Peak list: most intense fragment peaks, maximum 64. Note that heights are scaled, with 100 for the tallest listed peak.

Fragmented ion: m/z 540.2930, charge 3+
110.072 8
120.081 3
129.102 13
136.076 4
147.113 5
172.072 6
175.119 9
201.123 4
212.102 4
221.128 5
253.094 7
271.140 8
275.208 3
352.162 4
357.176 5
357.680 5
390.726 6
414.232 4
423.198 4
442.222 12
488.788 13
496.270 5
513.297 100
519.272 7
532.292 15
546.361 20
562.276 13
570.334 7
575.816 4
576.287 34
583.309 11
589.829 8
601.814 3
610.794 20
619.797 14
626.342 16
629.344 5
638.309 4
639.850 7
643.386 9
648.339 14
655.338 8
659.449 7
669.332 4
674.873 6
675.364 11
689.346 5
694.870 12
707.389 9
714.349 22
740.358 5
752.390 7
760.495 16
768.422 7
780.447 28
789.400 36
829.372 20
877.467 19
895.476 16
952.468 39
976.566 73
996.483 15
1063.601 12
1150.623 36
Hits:
1. NGVPTSSPVHQQLVR 99%
Modified residues: none
Intensity explained: 28%
Bonds covered: 10 of 14
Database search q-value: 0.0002
Protein match: MI domain-containing protein (PPAR00522_LOCUS18291, A0A7S0VHJ9)
Protein positions: 225-239
Observed mass: 1617.857 Da
Residues whose order the peaks leave open: N1-G2, Q11-V14
Fragment ions: y1 +R at 175.119 | y5 at 643.386 | y6 +H at 780.447 | y6(2+) at 390.726 | y8 +PV at 976.566 | y8(2+) at 488.788 | y9 +S at 1063.601 | y10 +S at 1150.623 | y10(2+) at 575.816 | y11(2+) +T at 626.342 | y12(2+) +P at 674.873 | b2 +NG at 172.072 | b3 +V at 271.140 | b8 at 740.358 | Imm-H at 110.072

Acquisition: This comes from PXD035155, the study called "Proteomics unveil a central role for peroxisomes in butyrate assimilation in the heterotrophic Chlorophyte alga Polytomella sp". The sample analysed here came from Polytomella sp. SAG 198.80. Digestion enzyme: trypsin. Note that the instrument was Q Exactive HF.